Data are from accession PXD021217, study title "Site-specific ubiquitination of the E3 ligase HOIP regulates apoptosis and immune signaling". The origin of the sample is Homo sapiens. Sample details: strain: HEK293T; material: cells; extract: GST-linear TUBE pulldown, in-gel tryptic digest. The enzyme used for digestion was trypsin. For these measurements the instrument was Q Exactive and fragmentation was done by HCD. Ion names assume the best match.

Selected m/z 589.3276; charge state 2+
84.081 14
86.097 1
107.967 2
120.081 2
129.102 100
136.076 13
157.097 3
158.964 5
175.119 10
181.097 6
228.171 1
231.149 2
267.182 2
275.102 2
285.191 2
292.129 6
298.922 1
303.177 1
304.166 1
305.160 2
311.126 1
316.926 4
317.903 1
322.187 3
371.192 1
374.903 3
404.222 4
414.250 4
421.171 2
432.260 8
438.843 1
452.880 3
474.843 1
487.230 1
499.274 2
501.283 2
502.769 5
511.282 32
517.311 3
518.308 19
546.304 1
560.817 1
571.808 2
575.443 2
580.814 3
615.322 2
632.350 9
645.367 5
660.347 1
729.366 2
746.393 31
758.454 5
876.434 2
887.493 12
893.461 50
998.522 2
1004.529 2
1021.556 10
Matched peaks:
84.081: immonium K-NH3
120.081: immonium F
129.102: a2
157.097: b2
175.119: y1
228.171: internal VK
267.182: b3-H2O
285.191: b3
305.160: y2-NH3
322.187: y2
414.250: b4-H2O
432.260: b4
501.283: y4-NH3
502.769: y8-NH3(2+)
511.282: y8(2+)
518.308: y4
546.304: b5
560.817: y9(2+)
580.814: precursor-NH3(2+)
615.322: y5-NH3
632.350: y5
660.347: b6
729.366: y6-NH3
746.393: y6
876.434: y7-NH3
893.461: y7
1004.529: y8-NH3
1021.556: y8
Candidate sequences:
1) GVKFNNPVFR | very high
Mods: none
Formula: C55H84N16O13
Precursor mass error: +0.2 ppm
Explained intensity: 77%
Bonds covered: 8 of 9
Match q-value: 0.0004
Taxon: Homo sapiens
Order not shown by the fragments: P7-V8